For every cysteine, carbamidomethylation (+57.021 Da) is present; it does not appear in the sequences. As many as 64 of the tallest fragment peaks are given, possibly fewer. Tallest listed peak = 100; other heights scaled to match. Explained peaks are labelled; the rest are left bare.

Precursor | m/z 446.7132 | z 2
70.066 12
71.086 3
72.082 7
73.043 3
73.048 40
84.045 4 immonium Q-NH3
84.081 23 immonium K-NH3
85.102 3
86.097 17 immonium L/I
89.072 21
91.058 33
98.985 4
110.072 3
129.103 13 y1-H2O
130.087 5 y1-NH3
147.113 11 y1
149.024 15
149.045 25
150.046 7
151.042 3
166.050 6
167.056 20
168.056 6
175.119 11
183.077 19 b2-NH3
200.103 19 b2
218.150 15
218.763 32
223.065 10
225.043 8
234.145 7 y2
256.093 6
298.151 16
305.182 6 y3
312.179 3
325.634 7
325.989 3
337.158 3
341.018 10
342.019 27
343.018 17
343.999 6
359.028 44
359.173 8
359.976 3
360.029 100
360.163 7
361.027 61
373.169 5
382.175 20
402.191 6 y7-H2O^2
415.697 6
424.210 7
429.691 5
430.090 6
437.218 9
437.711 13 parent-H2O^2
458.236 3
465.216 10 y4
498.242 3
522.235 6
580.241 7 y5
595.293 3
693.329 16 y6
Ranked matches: {"AQLDCASK": 0.99}
Theoretical neutral mass: 891.4120 Da; Precursor error: -0.2 ppm; Cleavages seen: 6 of 7; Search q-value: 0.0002; Observed mass: 891.412 Da

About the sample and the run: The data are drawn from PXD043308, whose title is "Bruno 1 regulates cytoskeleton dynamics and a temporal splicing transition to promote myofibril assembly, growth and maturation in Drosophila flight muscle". The sample was sourced from Drosophila melanogaster. Sample conditions: material: flight muscle. The enzyme used for digestion was trypsin. For these measurements the instrument was Q Exactive HF and fragmentation was done by HCD.